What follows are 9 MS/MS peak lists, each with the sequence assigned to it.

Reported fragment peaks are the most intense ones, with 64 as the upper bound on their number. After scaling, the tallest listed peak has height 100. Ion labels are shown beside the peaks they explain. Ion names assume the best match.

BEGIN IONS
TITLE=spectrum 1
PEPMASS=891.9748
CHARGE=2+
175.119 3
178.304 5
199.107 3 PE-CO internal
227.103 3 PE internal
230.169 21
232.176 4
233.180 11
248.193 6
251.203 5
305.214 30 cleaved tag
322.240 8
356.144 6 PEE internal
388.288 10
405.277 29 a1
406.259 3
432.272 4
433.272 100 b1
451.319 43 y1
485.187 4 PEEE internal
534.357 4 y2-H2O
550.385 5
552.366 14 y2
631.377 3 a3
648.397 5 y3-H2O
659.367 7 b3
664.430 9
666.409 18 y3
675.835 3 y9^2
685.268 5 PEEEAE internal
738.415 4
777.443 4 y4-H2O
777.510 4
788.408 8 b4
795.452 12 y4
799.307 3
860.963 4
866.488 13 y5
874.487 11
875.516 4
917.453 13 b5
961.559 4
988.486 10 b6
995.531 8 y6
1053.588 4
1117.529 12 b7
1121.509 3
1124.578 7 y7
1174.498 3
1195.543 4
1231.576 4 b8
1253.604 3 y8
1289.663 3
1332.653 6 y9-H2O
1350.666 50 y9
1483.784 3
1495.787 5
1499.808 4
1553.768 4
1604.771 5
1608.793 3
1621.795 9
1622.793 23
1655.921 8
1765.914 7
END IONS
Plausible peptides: {"[TMTpro]-QPEEEAENTK[TMTpro]": 0.99}
PTMs: a TMTpro tag on the N-terminus and a TMTpro tag on K10
Molecular formula: C63[13C]14H125N15[15N]4O28
Protein's organism: Mus musculus

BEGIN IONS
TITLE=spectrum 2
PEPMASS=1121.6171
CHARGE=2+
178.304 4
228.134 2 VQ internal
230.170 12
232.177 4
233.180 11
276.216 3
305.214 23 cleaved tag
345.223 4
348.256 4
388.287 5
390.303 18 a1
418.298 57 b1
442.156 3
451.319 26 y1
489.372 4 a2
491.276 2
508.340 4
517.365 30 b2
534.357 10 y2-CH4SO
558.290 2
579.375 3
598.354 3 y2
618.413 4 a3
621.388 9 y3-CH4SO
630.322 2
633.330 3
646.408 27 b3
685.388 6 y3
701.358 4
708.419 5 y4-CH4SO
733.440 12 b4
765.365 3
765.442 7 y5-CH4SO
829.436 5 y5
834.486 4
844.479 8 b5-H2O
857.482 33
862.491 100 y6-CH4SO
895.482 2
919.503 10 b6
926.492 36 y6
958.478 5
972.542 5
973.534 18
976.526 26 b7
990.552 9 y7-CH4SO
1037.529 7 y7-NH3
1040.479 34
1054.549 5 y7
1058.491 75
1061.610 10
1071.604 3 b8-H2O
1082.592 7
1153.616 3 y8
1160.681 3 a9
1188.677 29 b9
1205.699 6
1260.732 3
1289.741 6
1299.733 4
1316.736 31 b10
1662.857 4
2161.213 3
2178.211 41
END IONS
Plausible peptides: {"[TMTpro]-LVESEGGLVQPGSSM[Oxidation]K[TMTpro]": 0.99}
PTMs: a TMTpro tag on the N-terminus, oxidation on M15 and a TMTpro tag on K16
Molecular formula: C84[13C]14H166N20[15N]4O32S
Protein's organism: Mus musculus

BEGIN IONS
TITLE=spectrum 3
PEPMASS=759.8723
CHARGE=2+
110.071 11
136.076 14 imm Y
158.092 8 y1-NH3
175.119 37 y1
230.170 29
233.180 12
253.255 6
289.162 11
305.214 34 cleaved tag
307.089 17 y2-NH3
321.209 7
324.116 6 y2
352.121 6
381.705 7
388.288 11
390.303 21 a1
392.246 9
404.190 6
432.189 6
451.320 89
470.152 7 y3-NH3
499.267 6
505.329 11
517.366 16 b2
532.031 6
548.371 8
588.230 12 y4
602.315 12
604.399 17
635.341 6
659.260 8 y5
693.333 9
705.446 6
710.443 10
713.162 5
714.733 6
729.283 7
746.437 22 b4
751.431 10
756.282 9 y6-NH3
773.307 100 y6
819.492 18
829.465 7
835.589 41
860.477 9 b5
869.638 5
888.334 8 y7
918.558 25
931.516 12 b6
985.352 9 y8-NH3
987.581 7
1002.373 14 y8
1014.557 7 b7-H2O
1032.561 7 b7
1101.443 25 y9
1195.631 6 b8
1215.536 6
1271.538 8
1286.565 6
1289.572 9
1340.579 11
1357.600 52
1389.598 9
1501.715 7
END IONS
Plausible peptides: {"[+304.2071]-IVNDNATYC[+45.9877]R": 0.90}
Protein's organism: Mus musculus

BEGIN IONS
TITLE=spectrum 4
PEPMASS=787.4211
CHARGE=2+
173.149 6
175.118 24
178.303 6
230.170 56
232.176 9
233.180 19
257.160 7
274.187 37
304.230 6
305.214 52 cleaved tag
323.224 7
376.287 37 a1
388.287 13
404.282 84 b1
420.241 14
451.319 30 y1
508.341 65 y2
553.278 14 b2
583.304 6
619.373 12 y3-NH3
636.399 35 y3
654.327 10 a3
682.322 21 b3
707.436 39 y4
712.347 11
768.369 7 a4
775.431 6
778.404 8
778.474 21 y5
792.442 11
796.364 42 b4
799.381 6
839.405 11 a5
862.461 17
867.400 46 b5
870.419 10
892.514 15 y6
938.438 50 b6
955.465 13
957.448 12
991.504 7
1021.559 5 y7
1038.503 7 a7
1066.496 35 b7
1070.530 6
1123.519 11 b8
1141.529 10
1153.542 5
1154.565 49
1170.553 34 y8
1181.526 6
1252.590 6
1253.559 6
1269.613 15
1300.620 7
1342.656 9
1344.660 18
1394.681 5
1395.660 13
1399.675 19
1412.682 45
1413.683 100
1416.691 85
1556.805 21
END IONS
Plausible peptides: {"[+304.2071]-VC[+45.9877]ENAAQGK[+304.2071]": 0.90}
Protein's organism: Mus musculus

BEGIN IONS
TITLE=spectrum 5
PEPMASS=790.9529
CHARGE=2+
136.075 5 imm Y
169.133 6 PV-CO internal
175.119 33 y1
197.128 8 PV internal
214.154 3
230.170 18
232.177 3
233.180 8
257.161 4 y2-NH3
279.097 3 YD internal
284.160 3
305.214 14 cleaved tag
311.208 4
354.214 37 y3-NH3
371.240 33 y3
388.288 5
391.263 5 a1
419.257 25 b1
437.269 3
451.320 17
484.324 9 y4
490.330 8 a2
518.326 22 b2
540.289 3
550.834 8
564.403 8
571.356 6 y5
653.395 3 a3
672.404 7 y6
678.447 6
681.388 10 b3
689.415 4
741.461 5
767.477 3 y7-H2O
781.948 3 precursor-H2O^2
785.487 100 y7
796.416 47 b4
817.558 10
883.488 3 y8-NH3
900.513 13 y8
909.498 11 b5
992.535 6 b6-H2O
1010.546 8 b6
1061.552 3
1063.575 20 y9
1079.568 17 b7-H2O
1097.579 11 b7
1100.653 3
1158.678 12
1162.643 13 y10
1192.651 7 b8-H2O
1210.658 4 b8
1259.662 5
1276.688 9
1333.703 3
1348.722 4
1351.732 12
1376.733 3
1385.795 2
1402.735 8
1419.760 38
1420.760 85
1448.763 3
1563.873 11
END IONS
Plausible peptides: {"[TMTpro]-NVYDLTSIPVR": 0.99}
PTMs: a TMTpro tag on the N-terminus
Molecular formula: C65[13C]7H118N16[15N]2O21
Protein's organism: Mus musculus

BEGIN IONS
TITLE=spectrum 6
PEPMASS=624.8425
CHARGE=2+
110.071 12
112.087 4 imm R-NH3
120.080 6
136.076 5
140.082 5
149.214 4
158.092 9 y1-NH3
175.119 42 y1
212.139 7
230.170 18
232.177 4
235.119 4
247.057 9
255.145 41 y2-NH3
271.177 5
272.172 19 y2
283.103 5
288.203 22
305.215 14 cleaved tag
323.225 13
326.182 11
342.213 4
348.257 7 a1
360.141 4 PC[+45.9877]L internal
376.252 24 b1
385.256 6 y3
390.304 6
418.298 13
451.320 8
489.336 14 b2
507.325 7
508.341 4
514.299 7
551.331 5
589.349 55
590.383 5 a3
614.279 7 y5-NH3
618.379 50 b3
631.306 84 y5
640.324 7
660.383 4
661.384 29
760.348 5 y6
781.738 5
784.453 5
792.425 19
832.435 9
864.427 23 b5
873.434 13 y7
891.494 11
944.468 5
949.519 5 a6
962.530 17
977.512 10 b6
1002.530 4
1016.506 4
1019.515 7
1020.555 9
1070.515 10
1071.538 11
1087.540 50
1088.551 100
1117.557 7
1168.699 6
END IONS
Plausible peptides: {"[+304.2071]-AIEPC[+45.9877]LPR": 0.90}
Protein's organism: Mus musculus

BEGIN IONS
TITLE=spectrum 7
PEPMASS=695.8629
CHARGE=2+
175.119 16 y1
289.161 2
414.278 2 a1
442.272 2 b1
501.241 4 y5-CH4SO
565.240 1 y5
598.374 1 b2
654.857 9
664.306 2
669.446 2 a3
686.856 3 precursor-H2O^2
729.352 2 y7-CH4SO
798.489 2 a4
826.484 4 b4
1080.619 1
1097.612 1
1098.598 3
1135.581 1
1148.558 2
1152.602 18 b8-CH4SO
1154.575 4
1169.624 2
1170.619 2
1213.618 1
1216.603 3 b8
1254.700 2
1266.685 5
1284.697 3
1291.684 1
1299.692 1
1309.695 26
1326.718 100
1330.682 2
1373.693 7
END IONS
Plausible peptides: {"[TMTpro]-HRVEAGM[Oxidation]DR": 0.90}
PTMs: a TMTpro tag on the N-terminus and oxidation on M7
Molecular formula: C50[13C]7H96N18[15N]2O18S
Protein's organism: Mus musculus

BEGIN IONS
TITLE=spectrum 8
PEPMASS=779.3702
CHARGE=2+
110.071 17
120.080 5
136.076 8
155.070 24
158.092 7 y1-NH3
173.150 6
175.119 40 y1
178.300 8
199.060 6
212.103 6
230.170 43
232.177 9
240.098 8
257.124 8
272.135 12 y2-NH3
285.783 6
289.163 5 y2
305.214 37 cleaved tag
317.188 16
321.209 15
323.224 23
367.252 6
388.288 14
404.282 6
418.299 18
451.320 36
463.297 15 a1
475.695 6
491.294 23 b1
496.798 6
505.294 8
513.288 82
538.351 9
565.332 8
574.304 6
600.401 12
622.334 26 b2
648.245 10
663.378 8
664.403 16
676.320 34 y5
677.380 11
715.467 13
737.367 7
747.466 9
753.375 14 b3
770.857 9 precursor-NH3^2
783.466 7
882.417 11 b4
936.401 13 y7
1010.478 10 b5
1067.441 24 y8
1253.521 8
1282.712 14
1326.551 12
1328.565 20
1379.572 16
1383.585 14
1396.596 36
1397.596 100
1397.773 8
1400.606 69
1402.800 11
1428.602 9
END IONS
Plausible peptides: {"[TMTpro]-WMMEQQMNR": 0.99}
PTMs: a TMTpro tag on the N-terminus
Molecular formula: C59[13C]7H105N17[15N]2O18S3
Protein's organism: Mus musculus

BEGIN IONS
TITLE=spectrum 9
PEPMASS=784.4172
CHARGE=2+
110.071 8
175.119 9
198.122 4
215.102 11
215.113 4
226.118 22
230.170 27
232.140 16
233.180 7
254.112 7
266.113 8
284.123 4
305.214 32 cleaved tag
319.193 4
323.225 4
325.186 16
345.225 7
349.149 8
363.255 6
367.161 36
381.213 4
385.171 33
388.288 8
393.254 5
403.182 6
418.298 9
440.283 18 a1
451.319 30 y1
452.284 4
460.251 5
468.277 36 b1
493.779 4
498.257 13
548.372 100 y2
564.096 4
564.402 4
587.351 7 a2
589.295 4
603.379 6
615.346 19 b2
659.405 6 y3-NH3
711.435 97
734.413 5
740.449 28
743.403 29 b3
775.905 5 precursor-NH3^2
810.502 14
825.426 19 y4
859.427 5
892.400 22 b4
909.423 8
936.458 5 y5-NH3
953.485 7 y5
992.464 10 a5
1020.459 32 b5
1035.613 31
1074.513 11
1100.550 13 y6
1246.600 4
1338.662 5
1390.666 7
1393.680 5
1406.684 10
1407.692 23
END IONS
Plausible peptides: {"[+304.2071]-YFQC[+45.9877]QPK[+304.2071]": 0.90}
Protein's organism: Mus musculus

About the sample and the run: Sample from Mus musculus. Enzymatic digestion was performed using trypsin. Source instrument: Orbitrap Fusion Lumos.